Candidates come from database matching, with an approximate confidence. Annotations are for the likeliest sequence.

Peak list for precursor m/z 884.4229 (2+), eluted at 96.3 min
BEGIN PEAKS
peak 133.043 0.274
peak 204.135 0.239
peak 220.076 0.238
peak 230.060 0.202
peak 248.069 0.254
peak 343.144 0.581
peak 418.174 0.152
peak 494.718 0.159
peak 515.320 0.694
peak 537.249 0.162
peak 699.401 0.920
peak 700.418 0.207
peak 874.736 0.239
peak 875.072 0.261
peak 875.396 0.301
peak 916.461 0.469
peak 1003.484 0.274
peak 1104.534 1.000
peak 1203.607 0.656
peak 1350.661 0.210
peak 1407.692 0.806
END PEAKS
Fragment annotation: y2+ +GK at 204.135 | y5+ +PTL at 515.320 | y7+ +PS at 699.401 | y9+ +GC(+57.02) at 916.461 | y10+ +S at 1003.484 | y11+ +T at 1104.534 | y12+ +V at 1203.607 | y13+ +F at 1350.661 | y14+ +G at 1407.692 | b2+ +C(+57.02)S at 248.069 | b4+ +IG at 418.174 | b2-H2O+ at 230.060 | b3-H2O+ at 343.144 | a1+ at 133.043 | a2+ at 220.076
Best candidate: C(+57.02)SIGFVTSGC(+57.02)PSPTLGK - confident
PTMs: carbamidomethylation on C1 and carbamidomethylation on C10
Intensity explained: 84%
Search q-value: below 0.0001
Species: Caenorhabditis elegans
Precursor neutral mass: 1766.831 Da
Residues whose order the peaks leave open: C1-S2, G9-C10, P11-S12, P13-L15, G16-K17

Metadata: The sample is from Caenorhabditis elegans. Sample conditions: material: whole animals, neuronal proteins labelled by TurboID; genotype: pan-neuronal pkc-1(A160E) gain of function; pan-neuronal TurboID; time: young adult; extract: streptavidin-enriched proteins, total peptides. Proteins were cut into peptides with trypsin. Acquired on Q Exactive HF with HCD.